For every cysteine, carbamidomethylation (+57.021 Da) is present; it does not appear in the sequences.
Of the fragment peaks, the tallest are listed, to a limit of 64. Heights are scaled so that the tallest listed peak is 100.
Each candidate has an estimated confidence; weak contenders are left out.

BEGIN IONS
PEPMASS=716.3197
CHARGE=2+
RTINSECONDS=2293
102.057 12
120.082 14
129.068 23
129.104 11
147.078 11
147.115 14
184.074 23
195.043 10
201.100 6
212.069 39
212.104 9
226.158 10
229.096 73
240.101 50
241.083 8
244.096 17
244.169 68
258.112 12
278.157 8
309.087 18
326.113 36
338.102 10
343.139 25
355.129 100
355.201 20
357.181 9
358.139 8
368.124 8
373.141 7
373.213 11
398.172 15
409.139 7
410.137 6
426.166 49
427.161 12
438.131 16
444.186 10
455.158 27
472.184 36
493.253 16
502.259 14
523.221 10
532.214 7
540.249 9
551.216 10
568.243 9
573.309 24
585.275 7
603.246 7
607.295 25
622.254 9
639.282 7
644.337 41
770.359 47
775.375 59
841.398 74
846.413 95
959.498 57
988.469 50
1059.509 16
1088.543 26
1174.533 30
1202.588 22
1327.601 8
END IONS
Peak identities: [(102.057, "a1"), (120.082, "imm F"), (129.104, "y1-H2O"), (147.115, "y1"), (240.101, "b2-H2O"), (241.083, "b2-NH3"), (258.112, "b2"), (278.157, "y2"), (355.129, "b3-H2O"), (373.141, "b3"), (426.166, "b4-H2O"), (493.253, "y4"), (607.295, "y5"), (770.359, "y6"), (841.398, "y7"), (988.469, "y8"), (1059.509, "y9"), (1174.533, "y10")]
Ranking: {"EQDAFAYNSQMK": "high, 90%"}
Mods: none | Bond coverage: 9 of 11 | Taxon: Carnobacterium divergens | Neutral mass: 1430.625 Da | Stretches of unproven order: E1-Q2, S9-Q10

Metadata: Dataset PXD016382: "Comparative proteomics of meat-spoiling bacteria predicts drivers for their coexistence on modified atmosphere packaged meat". Sample details: material: bacterial cells; medium: meat simulation medium; time: exponential growth phase. Protease for the digest: trypsin. The fragmentation method was HCD, and the measurements were made on Q Exactive HF-X.